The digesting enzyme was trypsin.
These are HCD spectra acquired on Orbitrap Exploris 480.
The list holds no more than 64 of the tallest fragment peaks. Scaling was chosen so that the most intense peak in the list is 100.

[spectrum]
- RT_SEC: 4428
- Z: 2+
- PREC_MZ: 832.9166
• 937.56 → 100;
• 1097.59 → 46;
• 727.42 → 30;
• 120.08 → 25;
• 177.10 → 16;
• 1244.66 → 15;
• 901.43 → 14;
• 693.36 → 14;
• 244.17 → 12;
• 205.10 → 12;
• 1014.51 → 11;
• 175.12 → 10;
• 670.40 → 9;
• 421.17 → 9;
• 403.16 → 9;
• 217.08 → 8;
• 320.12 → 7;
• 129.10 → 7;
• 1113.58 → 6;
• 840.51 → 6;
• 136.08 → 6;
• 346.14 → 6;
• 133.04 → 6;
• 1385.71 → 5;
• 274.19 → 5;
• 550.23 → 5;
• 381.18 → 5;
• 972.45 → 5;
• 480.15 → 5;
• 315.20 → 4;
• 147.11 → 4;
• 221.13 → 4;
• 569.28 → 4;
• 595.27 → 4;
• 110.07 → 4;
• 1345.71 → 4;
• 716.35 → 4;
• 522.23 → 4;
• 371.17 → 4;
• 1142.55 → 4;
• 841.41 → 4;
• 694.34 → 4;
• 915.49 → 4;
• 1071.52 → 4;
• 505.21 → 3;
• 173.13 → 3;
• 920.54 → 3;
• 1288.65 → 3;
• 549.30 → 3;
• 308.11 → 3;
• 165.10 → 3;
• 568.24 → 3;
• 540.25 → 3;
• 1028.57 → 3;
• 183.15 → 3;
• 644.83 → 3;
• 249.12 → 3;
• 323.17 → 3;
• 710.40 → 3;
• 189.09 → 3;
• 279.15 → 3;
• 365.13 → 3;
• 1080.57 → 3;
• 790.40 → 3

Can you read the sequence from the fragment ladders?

Precursor: m/z 832.9166; charge: 2+; neutral mass: 1663.819 Da.

y series | from C-terminus | start H2O + H+ (19.018):
y1 175.12: +156.10 = R
y2 274.19: +99.07 = V
y(n) 670.40: +396.21 = a stretch of undetermined residues
y(n) 727.42: +57.02 = G
y(n) 840.51: +113.09 = L/I
y(n) 937.56: +97.05 = P
y(n) 1097.59: +160.03 = C(+57.02)
y(n) 1244.66: +147.07 = F
y(n) 1345.71: +101.05 = T
Last y ion to whole peptide (MH+): 319.12 = a stretch of undetermined residues

b ions read from the N-terminal end; the starting point is a proton (1.007):
b2 205.10: +204.09 = a gap that may be F + G (this step gives no order)
b3 320.12: +115.02 = D
b4 421.17: +101.05 = T
b5 568.24: +147.07 = F

From these steps alone: <204.09>DTFC(+57.02)PLG<396.21>VR. Leu and Ile weigh the same, so both are written L.

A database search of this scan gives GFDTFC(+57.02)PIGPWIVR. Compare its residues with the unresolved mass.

- GF: calculated 204.090, observed 204.09
- PWI: calculated 396.216, observed 396.21
Its calculated mass is 1663.818 Da, and the precursor gives 1663.819.

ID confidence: 0.99
Peak identities:
120.08	imm. F
133.04	imm. C(cam)
175.12	y1
177.10	a2
189.09	DT-CO internal
205.10	b2
217.08	DT internal
221.13	TF-CO internal
249.12	TF internal
274.19	y2
308.11	FC(+57.02) internal
320.12	b3
371.17	C(+57.02)PI internal
403.16	b4-H2O
421.17	b4
540.25	a5
549.30	y9 2+
550.23	b5-H2O
568.24	b5
670.40	y5
710.40	y6-NH3
727.42	y6
840.51	y7
920.54	y8-NH3
937.56	y8
1080.57	y9-NH3
1097.59	y9
1244.66	y10
1345.71	y11